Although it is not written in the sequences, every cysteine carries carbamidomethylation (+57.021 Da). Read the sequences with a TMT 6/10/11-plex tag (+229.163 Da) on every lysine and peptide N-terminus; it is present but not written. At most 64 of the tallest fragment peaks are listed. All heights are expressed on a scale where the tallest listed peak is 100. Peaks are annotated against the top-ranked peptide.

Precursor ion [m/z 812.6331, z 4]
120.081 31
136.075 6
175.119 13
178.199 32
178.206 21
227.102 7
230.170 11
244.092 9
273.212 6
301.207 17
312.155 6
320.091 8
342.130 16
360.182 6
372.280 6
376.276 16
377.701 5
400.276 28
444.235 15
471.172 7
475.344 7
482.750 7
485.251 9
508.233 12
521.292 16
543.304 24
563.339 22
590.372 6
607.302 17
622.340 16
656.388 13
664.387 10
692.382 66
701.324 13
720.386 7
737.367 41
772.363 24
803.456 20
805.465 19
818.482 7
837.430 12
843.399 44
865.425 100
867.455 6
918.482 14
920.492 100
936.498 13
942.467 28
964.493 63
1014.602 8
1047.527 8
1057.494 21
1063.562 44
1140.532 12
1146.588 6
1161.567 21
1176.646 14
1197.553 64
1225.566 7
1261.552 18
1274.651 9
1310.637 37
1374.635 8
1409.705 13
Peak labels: {"920.49": "b6+", "692.38": "b4+", "120.08": "Imm-F", "400.28": "b2+", "543.30": "y4-CH4SO+", "563.34": "b3+", "1161.57": "y9-CH4SO+", "803.46": "y6-CH4SO+", "805.47": "b5+", "301.21": "b1+", "607.30": "y4+", "342.13": "int. DPE", "444.24": "y3-CH4SO+", "918.48": "y7-CH4SO+", "175.12": "y1+", "656.39": "y5-CH4SO+", "508.23": "y3+", "230.17": "whole tag", "664.39": "a4+", "1274.65": "y10-CH4SO+", "1047.53": "y8-CH4SO+", "1225.57": "y9+", "720.39": "y5+", "471.17": "int. PEDE", "136.08": "Imm-Y", "867.46": "y6+", "273.21": "a1+", "372.28": "a2+", "1146.59": "b8+"}
Assignment: AVYELDPEDESNNGFINEDFIVWM(+15.99)R (confidence 0.99)
Modified residues: oxidation on M24; Chemical formula: C142[13C]4H212N33[15N]O48S; Share of listed intensity explained: 42%; Bond coverage: 13 of 24; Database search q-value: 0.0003; Taxon: Mus musculus; Stretches of unproven order: P7-E8, D9-I16, N17-D19, W23-M24
Another precursor seems to contribute: AGYTDQVVIGM(+15.99)DVAASEFYR, 3+, precursor 813.07. Ions: y3+ 485.25, b3+ 521.29, b4+ 622.34, y5+ 701.32, b5+ 737.37, y6+ 772.36, y7+ 843.40, b6+ 865.43, y8+ 942.47, b7+ 964.49, y9+ 1057.49, b8+ 1063.56, b9+ 1176.65, y11+ 1261.55, y12+ 1374.64

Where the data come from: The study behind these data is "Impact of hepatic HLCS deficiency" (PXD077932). The material is from Mus musculus. Conditions of this sample: run type: fraction series; material: liver; genotype: Hlcs floxed; time: 24 h fasted; tmt mix: eGFP-injected control and iCre-injected Hlcs liver knockout; fraction: 16. Digestion of the proteins employed trypsin. Spectra were recorded on Orbitrap Fusion Lumos using HCD fragmentation.